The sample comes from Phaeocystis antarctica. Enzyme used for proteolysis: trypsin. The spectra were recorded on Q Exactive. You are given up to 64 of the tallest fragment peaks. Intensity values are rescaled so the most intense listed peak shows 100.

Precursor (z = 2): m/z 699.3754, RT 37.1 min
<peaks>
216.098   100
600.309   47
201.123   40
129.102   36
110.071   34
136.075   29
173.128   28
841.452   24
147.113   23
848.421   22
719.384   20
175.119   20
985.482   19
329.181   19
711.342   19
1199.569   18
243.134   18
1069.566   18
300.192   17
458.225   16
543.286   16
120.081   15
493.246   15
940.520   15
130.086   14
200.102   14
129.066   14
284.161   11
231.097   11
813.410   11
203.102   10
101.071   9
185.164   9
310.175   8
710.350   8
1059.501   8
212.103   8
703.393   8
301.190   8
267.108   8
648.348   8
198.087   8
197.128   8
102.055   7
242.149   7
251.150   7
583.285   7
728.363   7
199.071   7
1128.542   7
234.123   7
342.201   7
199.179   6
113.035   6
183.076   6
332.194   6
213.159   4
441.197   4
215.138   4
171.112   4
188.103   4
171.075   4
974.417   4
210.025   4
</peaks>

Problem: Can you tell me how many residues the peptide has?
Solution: The peptide has 13 residues.

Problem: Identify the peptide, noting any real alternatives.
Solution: SIVIHEAAAPYAR 90%

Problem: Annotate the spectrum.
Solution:
  175.119 y1
  648.348 y6
  719.384 y7
  848.421 y8
  985.482 y9
  493.246 y9++
  201.123 b2
  300.192 b3
  173.128 a2
  102.055 E immonium
  110.071 H immonium
  136.075 Y immonium

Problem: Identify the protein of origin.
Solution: Superoxide dismutase copper/zinc binding domain-containing protein (PANT1444_LOCUS20194, A0A7S0NFT1), residues 36 to 48.